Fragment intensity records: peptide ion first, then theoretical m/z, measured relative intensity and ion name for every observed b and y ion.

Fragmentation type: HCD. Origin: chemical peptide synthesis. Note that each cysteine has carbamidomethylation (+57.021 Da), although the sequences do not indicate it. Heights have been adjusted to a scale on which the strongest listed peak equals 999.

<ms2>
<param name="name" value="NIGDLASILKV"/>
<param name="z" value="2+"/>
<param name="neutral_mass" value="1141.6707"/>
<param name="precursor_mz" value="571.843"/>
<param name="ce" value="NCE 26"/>
<mz>228.134 246.181 285.156 359.265 400.183 472.349 513.267 514.821 559.381 630.419 743.503 784.420 858.529 915.551</mz>
<intensity>250 80 20 40 30 20 10 20 60 80 60 10 60 999</intensity>
<label>"b2" "y2" "b3" "y3" "b4" "y4" "b5" "y10++" "y5" "y6" "y7" "b8" "y8" "y9"</label>
</ms2>

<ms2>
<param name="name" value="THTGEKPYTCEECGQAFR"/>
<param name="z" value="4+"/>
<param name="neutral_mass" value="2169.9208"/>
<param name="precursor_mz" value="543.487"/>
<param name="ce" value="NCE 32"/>
<mz>175.119 197.116 239.114 322.187 340.162 369.671 376.190 393.224 457.722 508.246 521.283 526.226 578.305 588.261 652.782 654.321 717.304 738.335 751.373 797.319 825.830 867.378 914.437 1015.484 1175.515</mz>
<intensity>290 20 589 310 120 90 50 999 60 140 360 130 929 300 350 90 310 470 20 50 20 40 50 30 20</intensity>
<label>"y1" "y3++" "b2" "y2" "b3" "y6++" "b7++" "y3" "b8++" "b9++" "y4" "b5" "y5" "b10++" "b11++" "b6" "b12++" "y6" "b7" "b13++" "b14++" "y7" "b8" "b9" "b10"</label>
</ms2>

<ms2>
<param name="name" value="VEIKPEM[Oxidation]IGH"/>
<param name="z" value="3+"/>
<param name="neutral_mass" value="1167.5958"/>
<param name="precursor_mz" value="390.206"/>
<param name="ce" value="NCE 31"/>
<mz>156.077 213.098 229.118 326.182 350.160 414.208 470.750 473.218 535.271 602.260 699.313 827.408</mz>
<intensity>759 330 230 130 250 350 60 100 80 70 999 80</intensity>
<label>"y1" "y2" "b2" "y3" "y6++" "y7++" "y8++" "y4" "y9++" "y5" "y6" "y7"</label>
</ms2>

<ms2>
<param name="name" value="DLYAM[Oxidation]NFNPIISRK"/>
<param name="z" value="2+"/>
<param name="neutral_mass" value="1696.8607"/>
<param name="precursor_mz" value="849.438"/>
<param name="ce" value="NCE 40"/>
<mz>147.113 229.118 303.214 390.246 392.182 463.219 503.330 616.414 713.467 827.510 974.578 1088.621 1235.656</mz>
<intensity>250 583 104 416 458 166 312 62 999 520 291 395 42</intensity>
<label>"y1" "b2" "y2" "y3" "b3" "b4" "y4" "y5" "y6" "y7" "y8" "y9" "y10"</label>
</ms2>